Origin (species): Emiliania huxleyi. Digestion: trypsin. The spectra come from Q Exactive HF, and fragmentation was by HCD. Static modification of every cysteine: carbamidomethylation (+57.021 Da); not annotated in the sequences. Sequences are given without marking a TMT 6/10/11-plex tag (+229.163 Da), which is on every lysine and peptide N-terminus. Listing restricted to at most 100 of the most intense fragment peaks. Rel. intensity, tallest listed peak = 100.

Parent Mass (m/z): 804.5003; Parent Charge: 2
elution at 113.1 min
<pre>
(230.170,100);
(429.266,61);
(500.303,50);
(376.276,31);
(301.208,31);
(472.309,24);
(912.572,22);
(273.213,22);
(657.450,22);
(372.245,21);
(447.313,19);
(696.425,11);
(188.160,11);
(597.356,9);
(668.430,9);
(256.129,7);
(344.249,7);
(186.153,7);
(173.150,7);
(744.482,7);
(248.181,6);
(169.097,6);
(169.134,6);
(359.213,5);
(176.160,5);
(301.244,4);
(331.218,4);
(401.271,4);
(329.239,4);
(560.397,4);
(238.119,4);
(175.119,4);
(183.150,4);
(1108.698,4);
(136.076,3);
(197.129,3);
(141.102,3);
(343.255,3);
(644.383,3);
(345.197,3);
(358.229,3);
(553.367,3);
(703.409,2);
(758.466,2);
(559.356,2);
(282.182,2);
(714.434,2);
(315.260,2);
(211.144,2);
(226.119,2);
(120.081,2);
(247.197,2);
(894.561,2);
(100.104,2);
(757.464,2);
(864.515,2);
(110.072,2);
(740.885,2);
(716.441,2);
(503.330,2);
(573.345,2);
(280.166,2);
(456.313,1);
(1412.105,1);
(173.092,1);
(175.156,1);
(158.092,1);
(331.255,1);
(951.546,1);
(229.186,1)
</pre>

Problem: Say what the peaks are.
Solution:
tag ion 230.170
b3+ 429.266
b4+ 500.303
y1+ 376.276
b1+ 301.208
a4+ 472.309
y7+ 912.572
a1+ 273.213
y4+ 657.450
b2+ 372.245
y2+ 447.313
b6+ 696.425
b5+ 597.356
a6+ 668.430
int PAS 256.129
a2+ 344.249
y5+ 744.482
int AP 169.097
int PV-CO 169.134
a3+ 401.271
y3+ 560.397
int PAS-H2O 238.119
int PL-CO 183.150
y9+ 1108.698
int PV 197.129
int AP-CO 141.102
int PLA 282.182
int PL 211.144
int GAP 226.119
y7-H2O+ 894.561
b8+ 864.515
b9+ 951.546

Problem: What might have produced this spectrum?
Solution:
1. AAGAPVPASPLAK (confident, 99%)

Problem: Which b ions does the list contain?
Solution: b1, b2, b3, b4, b5, b6, b8 and b9.